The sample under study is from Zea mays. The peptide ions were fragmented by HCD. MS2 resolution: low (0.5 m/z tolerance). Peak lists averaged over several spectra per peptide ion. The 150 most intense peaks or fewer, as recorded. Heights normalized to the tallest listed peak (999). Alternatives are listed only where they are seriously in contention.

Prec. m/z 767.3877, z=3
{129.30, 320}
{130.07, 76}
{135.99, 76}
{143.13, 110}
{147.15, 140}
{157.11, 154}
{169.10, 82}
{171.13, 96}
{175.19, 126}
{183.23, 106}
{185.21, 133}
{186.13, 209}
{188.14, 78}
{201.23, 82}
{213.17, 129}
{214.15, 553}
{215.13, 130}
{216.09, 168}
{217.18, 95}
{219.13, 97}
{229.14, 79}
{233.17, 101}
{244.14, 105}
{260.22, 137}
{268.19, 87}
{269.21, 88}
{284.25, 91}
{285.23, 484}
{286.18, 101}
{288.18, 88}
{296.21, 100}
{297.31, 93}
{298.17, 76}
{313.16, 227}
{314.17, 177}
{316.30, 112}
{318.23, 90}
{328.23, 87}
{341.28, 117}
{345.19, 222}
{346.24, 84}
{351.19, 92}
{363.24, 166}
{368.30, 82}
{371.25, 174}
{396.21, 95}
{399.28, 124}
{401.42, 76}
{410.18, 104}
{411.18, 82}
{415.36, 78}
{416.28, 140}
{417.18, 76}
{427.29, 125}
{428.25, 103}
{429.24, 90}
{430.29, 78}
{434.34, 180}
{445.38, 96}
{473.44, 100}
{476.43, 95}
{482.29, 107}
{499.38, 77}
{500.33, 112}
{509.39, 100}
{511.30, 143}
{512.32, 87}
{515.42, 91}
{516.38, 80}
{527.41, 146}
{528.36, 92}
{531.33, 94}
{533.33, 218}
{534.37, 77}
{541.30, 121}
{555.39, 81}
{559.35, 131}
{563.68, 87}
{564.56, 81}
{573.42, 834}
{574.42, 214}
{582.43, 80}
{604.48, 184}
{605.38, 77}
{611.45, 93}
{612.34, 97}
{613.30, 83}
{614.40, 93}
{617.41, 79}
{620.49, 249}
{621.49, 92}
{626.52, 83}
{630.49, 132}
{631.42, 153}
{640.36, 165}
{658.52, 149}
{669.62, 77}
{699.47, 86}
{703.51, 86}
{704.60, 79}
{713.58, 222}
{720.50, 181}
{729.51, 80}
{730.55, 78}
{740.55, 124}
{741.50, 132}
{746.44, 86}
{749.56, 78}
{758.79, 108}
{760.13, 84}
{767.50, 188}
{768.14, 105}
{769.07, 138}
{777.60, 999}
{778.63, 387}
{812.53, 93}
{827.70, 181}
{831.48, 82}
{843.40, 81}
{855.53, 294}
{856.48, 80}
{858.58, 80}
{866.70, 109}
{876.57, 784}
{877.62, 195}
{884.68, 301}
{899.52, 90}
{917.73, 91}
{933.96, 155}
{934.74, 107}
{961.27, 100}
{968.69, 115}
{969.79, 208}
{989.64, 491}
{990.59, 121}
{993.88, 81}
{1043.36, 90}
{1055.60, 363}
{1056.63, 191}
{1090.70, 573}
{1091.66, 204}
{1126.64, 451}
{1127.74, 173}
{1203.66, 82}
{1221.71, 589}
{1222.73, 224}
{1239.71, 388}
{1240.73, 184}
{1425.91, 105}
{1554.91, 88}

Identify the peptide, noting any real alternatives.
NTM(ox)AVNVESVIASINHAGAVMR, probability 99%

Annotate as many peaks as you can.
| m/z | ion |
|---|---|
| 157.11 | y1-18 |
| 175.19 | y1 |
| 188.14 | a2 |
| 216.09 | b2 |
| 288.18 | y2-18 |
| 345.19 | b3-18 |
| 363.24 | b3 |
| 533.33 | y5 or b5 |
| 604.48 | y6 |
| 605.38 | y6 M+1 |
| 620.49 | y12^2 |
| 713.58 | y14^2 |
| 741.50 | y7 |
| 746.44 | b7 |
| 827.70 | y16^2 |
| 855.53 | y8 |
| 856.48 | y8 M+1 |
| 884.68 | y17^2 or b17^2 |
| 933.96 | y18^2 |
| 968.69 | y9 |
| 969.79 | y19^2 |
| 1043.36 | y20^2 |
| 1055.60 | y10 |
| 1056.63 | y10 M+1 |
| 1126.64 | y11 |
| 1127.74 | y11 M+1 |
| 1239.71 | y12 |
| 1240.73 | y12 M+1 |
| 1425.91 | y14 |
| 1554.91 | y15 |